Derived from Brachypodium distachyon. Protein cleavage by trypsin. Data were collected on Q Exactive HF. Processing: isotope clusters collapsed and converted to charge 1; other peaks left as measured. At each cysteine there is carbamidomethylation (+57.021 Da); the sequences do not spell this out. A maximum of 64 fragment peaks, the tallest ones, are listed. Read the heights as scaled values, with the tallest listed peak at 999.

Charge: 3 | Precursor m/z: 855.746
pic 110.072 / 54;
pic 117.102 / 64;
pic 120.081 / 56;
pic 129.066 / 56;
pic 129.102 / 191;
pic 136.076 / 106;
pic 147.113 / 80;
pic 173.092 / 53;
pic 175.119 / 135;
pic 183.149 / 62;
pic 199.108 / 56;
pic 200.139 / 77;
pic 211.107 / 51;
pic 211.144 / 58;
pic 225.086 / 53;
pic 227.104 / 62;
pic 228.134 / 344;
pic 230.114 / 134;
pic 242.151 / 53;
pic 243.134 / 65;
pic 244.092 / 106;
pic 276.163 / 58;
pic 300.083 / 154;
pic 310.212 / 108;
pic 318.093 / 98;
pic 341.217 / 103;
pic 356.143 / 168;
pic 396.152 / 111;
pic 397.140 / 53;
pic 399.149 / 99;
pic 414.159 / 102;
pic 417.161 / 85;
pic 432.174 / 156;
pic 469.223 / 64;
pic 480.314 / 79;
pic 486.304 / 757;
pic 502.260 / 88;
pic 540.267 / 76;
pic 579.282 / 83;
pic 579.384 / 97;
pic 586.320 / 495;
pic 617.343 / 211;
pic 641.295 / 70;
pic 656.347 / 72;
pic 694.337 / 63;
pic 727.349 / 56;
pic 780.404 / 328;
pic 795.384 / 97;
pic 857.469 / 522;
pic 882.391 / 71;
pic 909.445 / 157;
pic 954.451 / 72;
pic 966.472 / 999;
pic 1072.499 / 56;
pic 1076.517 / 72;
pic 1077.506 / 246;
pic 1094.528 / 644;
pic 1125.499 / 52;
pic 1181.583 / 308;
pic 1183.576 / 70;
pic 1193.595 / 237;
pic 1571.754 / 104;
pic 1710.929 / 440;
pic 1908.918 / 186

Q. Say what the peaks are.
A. {"175.12": "y1 +R", "276.16": "y2 +T", "486.30": "y4 +PI", "617.34": "y5 +M", "780.40": "y6 +Y", "909.45": "y7 +E", "966.47": "y8 +G", "1094.53": "y9 +Q", "1193.60": "y10 +V", "129.07": "b2 +AG", "244.09": "b3 +D", "432.17": "b5 +ST", "1076.52": "y9-H2O", "1077.51": "y9-NH3", "414.16": "b5-H2O", "882.39": "b9-H2O", "1125.50": "b12-H2O", "173.09": "int. AT", "183.15": "int. PI-CO", "199.11": "int. TP", "200.14": "int. QV-CO", "211.14": "int. PI", "227.10": "int. PE", "228.13": "int. QV", "230.11": "int. TQ", "243.13": "int. EL", "356.14": "int. PEE", "540.27": "int. PEELA", "136.08": "immonium Y"}

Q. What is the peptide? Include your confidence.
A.
- AGDSTPEELATATQVQGEYMPITR	almost certain

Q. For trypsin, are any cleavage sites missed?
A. Zero.

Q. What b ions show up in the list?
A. b2, b3 and b5.

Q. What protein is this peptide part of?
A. 60S ribosomal protein L13 (LOC100825017, I1HWE1), residues 135 to 158.

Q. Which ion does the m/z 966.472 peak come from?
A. The ion y8 gives the peak at m/z 966.472; it corresponds to the last 8 residues (GEYMPITR), charge 1+.